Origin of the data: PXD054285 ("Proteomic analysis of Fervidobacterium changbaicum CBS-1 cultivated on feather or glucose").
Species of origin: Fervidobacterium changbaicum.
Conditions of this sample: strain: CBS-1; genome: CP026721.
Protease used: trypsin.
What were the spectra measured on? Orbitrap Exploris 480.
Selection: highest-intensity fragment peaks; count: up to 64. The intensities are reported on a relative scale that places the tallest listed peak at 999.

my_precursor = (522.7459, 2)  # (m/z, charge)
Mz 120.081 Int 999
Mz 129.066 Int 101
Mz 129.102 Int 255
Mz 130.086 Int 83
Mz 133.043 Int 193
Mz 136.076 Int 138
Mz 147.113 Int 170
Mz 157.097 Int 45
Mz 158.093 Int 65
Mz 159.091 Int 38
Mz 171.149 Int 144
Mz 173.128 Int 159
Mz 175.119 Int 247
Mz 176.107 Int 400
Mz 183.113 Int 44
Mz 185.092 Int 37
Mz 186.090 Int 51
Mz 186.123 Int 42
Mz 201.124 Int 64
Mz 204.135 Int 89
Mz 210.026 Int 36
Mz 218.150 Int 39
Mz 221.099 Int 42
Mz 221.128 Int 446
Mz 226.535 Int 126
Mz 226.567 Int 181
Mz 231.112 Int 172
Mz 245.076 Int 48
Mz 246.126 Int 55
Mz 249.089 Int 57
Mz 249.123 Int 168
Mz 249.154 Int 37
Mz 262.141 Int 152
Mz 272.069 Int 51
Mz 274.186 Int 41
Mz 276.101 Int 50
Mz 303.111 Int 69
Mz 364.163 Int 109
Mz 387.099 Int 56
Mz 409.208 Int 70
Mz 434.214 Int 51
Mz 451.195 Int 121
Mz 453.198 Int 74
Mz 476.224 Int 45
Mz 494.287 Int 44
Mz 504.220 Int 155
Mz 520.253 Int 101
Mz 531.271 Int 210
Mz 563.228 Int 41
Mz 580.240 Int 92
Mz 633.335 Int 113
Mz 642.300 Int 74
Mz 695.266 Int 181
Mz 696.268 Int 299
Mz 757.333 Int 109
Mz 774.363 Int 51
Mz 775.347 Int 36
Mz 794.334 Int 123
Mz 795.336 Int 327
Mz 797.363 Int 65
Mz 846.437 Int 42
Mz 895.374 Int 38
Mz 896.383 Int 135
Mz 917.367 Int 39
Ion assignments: 129.102 is y1-H2O | 130.086 is y1-NH3 | 133.043 is Imm-C(cam) | 136.076 is Imm-Y | 147.113 is y1 | 185.092 is b2-CH4SO | 201.124 is y2-NH3 | 218.150 is y2 | 221.099 is a2 | 249.089 is b2 | 520.253 is y5 | 633.335 is y6
Possible identities:
- M(+15.99)TYIC(+57.02)AAAK: favoured, 75%
Observed mass: 1043.477 Da